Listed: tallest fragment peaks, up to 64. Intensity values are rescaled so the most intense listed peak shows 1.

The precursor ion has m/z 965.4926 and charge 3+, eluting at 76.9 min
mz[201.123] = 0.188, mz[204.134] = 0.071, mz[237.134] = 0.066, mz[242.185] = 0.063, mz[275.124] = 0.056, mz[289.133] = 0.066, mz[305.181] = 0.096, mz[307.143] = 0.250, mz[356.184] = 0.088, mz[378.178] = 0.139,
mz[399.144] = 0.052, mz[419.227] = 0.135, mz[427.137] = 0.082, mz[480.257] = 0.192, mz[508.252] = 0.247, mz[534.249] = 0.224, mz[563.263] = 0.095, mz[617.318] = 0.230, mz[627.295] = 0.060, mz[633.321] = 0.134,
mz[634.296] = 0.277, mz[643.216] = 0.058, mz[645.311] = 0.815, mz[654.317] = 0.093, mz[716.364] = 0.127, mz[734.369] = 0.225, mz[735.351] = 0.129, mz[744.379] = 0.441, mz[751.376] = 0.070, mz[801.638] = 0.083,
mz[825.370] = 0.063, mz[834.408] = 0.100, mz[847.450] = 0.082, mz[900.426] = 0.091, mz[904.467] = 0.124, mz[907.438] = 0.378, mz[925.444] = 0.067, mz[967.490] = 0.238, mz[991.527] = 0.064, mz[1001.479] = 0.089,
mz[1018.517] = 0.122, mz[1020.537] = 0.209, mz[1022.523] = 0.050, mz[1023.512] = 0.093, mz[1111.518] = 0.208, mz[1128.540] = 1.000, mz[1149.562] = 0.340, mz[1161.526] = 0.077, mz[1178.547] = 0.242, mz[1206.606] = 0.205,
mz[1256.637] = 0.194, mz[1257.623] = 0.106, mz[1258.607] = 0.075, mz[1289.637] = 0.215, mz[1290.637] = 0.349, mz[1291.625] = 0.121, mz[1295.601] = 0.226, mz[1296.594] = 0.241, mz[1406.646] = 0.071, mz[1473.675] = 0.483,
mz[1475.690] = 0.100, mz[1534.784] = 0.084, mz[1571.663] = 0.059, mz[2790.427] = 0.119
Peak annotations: -
Putative peptide: unknown
Observed mass: 2893.456 Da

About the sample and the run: This sample is of Schistosoma mansoni origin. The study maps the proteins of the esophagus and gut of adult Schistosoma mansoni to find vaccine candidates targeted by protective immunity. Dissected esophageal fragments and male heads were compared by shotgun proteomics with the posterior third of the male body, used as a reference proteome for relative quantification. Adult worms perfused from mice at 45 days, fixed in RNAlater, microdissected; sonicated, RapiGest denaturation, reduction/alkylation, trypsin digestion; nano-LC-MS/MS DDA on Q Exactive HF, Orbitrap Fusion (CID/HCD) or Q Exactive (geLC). Sample conditions: material: male posterior third (back end); time: adult, 45 days after mouse infection; sex: male. Protease: trypsin.